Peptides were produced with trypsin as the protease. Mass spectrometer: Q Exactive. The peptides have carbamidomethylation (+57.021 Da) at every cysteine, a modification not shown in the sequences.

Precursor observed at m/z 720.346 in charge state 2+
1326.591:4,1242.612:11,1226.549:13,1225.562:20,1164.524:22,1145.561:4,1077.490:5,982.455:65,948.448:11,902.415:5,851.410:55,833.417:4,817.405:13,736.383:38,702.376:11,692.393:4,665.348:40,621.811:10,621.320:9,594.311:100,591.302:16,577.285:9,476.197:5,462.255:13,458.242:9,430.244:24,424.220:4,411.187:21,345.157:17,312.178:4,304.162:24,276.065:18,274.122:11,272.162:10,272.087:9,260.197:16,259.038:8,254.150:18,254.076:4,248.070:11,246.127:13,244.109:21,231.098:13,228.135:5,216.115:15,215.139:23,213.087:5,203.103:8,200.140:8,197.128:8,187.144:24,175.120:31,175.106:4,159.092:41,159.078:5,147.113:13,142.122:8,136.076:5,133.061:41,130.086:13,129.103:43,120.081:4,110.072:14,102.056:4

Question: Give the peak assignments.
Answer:
* 175.120 = y1
* 312.178 = y2
* 594.311 = y6
* 665.348 = y7
* 736.383 = y8
* 851.410 = y9
* 982.455 = y10
* 1225.562 = y12
* 1326.591 = y13
* 215.139 = b2
* 272.162 = b3
* 458.242 = b4
* 577.285 = y6-NH3
* 833.417 = y9-H2O
* 197.128 = b2-H2O
* 254.150 = b3-H2O
* 187.144 = a2
* 430.244 = a4
* 159.078 = int. TG
* 216.115 = int. GW-CO
* 244.109 = int. GW
* 345.157 = int. TGW
* 476.197 = int. TGWM
* 110.072 = immonium H
* 159.092 = immonium W

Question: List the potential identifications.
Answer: ITGWMDAAPGGAHR (99%)

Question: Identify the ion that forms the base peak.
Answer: m/z: 594.311 | Ion: y6 | Description: the last 6 residues (PGGAHR), charge 1+

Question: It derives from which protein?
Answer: Uncharacterized protein (MXAN_1120, Q1DD93), residues 468 to 481.

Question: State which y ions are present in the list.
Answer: y1, y2, y6, y7, y8, y9, y10, y12 and y13.

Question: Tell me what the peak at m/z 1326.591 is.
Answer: m/z 1326.591 corresponds to y13, i.e. the last 13 residues (TGWMDAAPGGAHR), charge 1+.